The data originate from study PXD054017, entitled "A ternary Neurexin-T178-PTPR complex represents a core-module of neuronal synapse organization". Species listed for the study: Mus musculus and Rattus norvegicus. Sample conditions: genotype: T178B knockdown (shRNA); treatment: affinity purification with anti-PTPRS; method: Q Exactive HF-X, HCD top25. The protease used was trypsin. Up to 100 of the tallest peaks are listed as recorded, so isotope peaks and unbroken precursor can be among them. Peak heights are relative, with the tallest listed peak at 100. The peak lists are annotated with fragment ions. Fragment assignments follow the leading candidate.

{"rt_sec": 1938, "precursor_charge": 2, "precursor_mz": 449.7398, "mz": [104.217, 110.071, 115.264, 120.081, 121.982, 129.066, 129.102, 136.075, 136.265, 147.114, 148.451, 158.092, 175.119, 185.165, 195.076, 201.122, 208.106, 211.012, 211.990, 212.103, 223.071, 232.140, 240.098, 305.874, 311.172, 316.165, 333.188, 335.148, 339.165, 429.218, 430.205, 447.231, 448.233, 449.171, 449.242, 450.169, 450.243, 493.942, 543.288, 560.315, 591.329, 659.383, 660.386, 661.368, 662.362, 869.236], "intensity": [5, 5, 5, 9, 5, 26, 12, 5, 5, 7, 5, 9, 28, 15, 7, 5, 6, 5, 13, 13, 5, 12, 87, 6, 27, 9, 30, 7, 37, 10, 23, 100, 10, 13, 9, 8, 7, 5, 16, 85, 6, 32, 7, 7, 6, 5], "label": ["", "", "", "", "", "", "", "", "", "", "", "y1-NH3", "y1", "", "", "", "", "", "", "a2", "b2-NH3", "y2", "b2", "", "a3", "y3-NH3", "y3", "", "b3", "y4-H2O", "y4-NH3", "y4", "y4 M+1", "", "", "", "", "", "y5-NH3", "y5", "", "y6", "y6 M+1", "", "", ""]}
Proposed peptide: (-17.03)-QQVLNTGR
Est. probability: 99%
Mods: cyclisation to pyroglutamate on the N-terminus | Formula: C37H63N13O13 | Theoretical neutral mass: 897.4668 Da | Precursor error: -2.0 ppm | Intensity explained: 71% | Bonds covered: 6 of 7 | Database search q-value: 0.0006 | Observed mass: 897.465 Da